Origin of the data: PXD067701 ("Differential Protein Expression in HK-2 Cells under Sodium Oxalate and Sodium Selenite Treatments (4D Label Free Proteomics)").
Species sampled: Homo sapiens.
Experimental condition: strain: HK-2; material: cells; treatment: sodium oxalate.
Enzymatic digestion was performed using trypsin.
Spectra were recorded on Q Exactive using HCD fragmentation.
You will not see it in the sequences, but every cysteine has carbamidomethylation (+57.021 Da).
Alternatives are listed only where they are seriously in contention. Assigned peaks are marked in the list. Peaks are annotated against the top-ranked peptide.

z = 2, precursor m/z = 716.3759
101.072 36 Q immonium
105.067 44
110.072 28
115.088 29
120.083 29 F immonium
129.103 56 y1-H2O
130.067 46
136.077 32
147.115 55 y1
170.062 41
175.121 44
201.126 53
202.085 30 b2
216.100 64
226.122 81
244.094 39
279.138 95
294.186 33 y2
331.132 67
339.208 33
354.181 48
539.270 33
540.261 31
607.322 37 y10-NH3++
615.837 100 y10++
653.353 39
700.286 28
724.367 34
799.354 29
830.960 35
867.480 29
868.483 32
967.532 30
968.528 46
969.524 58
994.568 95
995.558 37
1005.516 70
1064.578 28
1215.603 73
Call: SNPQQEVQNIFK (confidence 0.70)
Precursor neutral mass: 1430.737 Da